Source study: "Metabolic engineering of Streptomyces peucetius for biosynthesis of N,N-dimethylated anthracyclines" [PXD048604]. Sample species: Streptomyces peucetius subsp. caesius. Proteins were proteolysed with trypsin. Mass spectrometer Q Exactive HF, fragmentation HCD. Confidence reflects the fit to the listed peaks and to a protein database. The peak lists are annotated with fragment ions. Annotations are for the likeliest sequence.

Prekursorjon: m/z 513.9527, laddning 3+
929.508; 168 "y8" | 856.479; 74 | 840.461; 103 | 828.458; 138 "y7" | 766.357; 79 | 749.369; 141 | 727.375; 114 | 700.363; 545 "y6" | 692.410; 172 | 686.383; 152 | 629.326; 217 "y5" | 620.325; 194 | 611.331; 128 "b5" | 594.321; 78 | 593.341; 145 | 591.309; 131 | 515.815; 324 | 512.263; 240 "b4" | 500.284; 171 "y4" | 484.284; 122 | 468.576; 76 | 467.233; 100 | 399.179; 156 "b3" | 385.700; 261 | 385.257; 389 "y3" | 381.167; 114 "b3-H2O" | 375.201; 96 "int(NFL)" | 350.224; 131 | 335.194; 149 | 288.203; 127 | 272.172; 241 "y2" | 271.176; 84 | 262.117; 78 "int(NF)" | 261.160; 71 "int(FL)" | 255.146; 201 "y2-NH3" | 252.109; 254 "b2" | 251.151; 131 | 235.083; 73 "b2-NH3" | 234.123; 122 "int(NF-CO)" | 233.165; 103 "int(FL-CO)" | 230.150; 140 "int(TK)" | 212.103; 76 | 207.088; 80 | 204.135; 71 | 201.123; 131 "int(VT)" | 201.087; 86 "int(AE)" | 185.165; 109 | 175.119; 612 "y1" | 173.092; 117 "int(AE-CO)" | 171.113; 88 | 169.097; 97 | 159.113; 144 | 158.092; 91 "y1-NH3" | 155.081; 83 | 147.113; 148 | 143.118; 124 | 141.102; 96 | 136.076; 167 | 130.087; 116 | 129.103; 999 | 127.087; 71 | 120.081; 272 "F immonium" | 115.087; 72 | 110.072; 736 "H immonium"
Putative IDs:
1. HNFLVTKAEDIPR: 90%
Modifications: none
Formula: C69H110N20O20
Precursor error: +10.2 ppm
Explained intensity: 51%
Bonds covered: 11 of 12
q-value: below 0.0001
Measured neutral mass: 1538.836 Da